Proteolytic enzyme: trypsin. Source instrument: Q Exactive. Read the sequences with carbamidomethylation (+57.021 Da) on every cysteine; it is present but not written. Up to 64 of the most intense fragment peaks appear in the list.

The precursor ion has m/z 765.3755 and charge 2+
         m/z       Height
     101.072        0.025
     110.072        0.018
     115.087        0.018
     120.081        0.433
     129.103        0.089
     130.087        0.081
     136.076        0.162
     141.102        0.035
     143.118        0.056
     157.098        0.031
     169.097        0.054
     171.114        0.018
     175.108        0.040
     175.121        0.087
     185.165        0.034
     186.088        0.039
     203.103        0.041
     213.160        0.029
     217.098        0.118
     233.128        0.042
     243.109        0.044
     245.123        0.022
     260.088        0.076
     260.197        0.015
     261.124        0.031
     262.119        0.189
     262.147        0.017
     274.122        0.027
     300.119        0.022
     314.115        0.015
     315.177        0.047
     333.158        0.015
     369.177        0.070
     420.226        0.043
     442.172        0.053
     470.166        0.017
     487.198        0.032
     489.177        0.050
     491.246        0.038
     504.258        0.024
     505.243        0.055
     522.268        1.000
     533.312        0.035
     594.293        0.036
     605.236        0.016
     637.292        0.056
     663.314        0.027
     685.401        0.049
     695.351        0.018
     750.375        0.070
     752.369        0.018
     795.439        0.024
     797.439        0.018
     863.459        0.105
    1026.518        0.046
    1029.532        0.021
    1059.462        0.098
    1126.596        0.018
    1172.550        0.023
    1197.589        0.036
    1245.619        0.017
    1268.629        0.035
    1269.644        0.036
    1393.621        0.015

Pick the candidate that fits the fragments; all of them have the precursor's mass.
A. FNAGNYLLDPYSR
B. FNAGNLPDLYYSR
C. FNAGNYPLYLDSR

A, namely FNAGNYLLDPYSR. Series b and y, matched ions: 11 for A, 7 for B and 8 for C.

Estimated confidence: 0.99
Peaks accounted for: y4 522.27; immonium F 120.08; b2 262.12; immonium Y 136.08; y7 863.46; y1 175.12; y6 750.38; y5 637.29; y4-17 505.24; y8 1026.52; internal NAG 243.11; internal PY-28 233.13; internal NA 186.09; y10 1197.59; y11 1268.63; b5-17 487.20; internal PY 261.12; y4-18 504.26; y2-17 245.12; y2 262.15; b3 333.16